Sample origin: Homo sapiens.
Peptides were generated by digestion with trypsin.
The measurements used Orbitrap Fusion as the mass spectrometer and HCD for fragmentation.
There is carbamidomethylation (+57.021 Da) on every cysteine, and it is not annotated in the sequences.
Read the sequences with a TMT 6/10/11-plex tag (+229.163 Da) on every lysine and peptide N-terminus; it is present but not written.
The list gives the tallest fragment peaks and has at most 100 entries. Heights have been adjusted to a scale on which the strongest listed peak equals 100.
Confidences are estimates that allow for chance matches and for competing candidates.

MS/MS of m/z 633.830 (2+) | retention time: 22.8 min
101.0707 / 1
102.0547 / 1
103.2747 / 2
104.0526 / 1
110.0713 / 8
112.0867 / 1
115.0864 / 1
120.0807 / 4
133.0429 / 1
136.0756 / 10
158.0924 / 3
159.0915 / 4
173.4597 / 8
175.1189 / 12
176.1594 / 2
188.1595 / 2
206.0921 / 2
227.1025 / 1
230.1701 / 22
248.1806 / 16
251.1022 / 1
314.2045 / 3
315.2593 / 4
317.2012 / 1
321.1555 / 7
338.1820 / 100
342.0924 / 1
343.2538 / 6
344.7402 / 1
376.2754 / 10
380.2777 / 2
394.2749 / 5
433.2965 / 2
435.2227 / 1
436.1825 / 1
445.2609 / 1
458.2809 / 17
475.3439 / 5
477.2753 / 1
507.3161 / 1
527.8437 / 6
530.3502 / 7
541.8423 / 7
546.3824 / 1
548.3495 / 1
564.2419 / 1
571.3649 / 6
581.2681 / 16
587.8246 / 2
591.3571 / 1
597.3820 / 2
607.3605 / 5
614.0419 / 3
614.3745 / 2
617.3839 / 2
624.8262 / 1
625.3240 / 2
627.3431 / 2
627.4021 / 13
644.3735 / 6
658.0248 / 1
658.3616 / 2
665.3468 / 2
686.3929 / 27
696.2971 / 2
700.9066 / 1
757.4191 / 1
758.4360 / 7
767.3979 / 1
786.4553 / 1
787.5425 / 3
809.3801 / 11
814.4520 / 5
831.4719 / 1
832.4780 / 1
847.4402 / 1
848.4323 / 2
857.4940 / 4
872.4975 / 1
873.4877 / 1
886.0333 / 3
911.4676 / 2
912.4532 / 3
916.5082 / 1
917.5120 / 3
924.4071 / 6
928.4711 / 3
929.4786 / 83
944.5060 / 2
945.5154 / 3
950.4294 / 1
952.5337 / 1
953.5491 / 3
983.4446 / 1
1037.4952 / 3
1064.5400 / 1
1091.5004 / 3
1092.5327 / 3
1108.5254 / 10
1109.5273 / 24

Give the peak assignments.
101.0707 → Imm-Q
112.0867 → Imm-R-NH3
136.0756 → Imm-Y
158.0924 → y(1)-NH3
175.1189 → y(1)
230.1701 → cleaved tag
315.2593 → a(1)
321.1555 → y(2)-NH3
338.1820 → y(2)
343.2538 → b(1)
436.1825 → y(3)-NH3
458.2809 → b(2)
564.2419 → y(4)-NH3
571.3649 → b(3)
581.2681 → y(4)
624.8262 → p-H2O 2+
686.3929 → b(4)
696.2971 → y(5)
786.4553 → a(5)
809.3801 → y(6)
814.4520 → b(5)
911.4676 → b(6)-H2O
912.4532 → b(6)-NH3
924.4071 → y(7)
929.4786 → b(6)
1064.5400 → a(7)
1092.5327 → b(7)

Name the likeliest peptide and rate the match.
LDLDQDYR, near certain